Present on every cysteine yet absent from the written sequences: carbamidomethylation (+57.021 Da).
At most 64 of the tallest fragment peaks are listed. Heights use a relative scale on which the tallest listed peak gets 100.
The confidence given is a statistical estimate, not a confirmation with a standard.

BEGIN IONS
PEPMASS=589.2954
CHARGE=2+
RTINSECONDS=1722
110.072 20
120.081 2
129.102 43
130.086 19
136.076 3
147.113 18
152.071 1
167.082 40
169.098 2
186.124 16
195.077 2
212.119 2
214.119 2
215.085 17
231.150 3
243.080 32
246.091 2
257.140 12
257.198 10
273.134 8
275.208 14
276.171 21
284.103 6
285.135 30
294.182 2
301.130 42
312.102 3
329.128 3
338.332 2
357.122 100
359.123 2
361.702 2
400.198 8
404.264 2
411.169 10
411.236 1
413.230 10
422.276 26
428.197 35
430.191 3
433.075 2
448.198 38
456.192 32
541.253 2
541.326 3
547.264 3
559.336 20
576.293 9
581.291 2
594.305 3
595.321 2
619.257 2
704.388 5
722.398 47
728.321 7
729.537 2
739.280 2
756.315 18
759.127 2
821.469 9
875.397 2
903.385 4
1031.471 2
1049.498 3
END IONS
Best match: [Gln->pyro-Glu]-QMNVYHFKK
Assignment confidence: 0.99
Chemical formula: C55H80N14O13S; Calculated mass: 1176.5750 Da; Error: +1.1 ppm; Explained intensity: 87%; Taxon: Homo sapiens
Assignments: 147.113: y1, 275.208: y2, 422.276: y3, 559.336: y4, 722.398: y5, 361.702: y5^2, 821.469: y6, 411.236: y6^2, 243.080: b2, 357.122: b3, 456.192: b4, 619.257: b5, 756.315: b6, 903.385: b7, 1031.471: b8, 129.102: y1-H2O, 130.086: y1-NH3, 257.198: y2-H2O, 404.264: y3-H2O, 541.326: y4-H2O, 739.280: b6-NH3, 215.085: a2, 329.128: a3, 428.197: a4, 728.321: a6, 186.124: int. NV-CO, 214.119: int. NV, 246.091: int. MN, 257.140: int. HF-CO, 273.134: int. YH-CO, 276.171: int. FK, 285.135: int. HF, 301.130: int. YH, 400.198: int. VYH, 413.230: int. HFK, 448.198: int. YHF, 547.264: int. VYHF, 576.293: int. YHFK, 110.072: Imm-H, 120.081: Imm-F, 136.076: Imm-Y

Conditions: Species sampled: Homo sapiens. The protein sample was treated with trypsin for digestion. Tandem mass spectra were obtained by HCD.